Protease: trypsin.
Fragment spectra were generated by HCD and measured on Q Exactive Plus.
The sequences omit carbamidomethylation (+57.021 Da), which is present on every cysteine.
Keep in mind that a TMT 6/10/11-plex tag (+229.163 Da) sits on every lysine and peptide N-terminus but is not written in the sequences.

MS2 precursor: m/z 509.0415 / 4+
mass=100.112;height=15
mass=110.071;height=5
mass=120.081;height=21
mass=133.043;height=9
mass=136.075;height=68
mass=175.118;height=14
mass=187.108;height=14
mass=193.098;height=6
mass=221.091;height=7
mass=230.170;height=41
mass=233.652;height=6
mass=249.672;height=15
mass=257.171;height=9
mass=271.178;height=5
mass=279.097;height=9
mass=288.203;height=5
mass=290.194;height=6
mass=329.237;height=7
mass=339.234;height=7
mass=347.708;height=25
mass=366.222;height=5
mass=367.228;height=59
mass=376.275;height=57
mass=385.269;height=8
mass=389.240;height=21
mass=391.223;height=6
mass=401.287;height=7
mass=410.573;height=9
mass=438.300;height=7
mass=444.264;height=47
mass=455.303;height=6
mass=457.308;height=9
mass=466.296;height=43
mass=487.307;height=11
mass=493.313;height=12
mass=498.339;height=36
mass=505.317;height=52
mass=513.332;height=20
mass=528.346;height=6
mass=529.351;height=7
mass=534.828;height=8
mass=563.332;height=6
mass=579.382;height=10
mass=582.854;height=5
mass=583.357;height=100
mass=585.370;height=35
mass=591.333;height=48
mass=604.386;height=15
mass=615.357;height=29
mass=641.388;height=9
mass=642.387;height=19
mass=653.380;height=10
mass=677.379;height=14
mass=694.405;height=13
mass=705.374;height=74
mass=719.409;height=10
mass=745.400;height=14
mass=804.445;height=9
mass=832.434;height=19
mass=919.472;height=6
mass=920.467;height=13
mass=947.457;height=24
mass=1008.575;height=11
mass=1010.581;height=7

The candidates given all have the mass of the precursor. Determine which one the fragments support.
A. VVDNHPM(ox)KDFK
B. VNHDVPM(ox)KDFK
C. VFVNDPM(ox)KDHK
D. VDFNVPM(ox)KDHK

Candidate D, VDFNVPM(ox)KDHK.

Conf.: near certain
Annotated peaks:
583.357 → y6-CH4SO++
705.374 → b4
376.275 → y1
591.333 → b3
444.264 → b2
230.170 → tag ion
615.357 → y6++
120.081 → imm(F)
513.332 → y2
677.379 → a4
493.313 → y4++
410.573 → y6+++
257.171 → y2++
804.445 → b5
329.237 → b1
563.332 → a3
110.071 → imm(H)